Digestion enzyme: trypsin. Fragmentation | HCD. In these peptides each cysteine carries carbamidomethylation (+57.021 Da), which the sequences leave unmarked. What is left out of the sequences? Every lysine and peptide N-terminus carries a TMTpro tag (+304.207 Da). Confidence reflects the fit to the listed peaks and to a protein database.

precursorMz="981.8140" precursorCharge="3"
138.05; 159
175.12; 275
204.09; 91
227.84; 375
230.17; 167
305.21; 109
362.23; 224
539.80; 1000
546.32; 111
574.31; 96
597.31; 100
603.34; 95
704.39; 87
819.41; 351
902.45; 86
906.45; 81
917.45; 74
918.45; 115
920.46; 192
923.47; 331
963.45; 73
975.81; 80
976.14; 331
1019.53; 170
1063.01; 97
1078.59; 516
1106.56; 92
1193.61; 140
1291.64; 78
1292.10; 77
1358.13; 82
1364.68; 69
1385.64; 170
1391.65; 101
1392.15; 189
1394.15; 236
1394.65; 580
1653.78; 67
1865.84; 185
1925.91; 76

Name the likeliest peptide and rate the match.
GPSGTDTVSGQSNSGNN[Deamidated]GNNGKER
ID confidence: firm, 99%

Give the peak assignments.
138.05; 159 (?)
175.12; 275 (y1)
204.09; 91 (?)
227.84; 375 (?)
230.17; 167 (?)
305.21; 109 (tag ion)
362.23; 224 (b1)
539.80; 1000 (y7(2+))
546.32; 111 (b3)
574.31; 96 (?)
597.31; 100 (y8(2+))
603.34; 95 (b4)
704.39; 87 (b5)
819.41; 351 (b6)
902.45; 86 (b7-18)
906.45; 81 (?)
917.45; 74 (?)
918.45; 115 (?)
920.46; 192 (b7)
923.47; 331 (?)
963.45; 73 (?)
975.81; 80 (parent-18(3+))
976.14; 331 (parent-17(3+))
1019.53; 170 (b8)
1063.01; 97 (y18(2+))
1078.59; 516 (y7)
1106.56; 92 (b9)
1193.61; 140 (y8)
1291.64; 78 (b11)
1292.10; 77 (?)
1358.13; 82 (?)
1364.68; 69 (y10)
1385.64; 170 (?)
1391.65; 101 (?)
1392.15; 189 (?)
1394.15; 236 (?)
1394.65; 580 (?)
1653.78; 67 (?)
1865.84; 185 (b17)
1925.91; 76 (?)

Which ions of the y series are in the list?
y1, y7, y8, y10 and y18.

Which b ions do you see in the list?
b1, b3, b4, b5, b6, b7, b8, b9, b11 and b17.

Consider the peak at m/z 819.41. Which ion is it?
The peak at m/z 819.41 is the ion b6, which here means the first 6 residues (GPSGTD), charge 1+.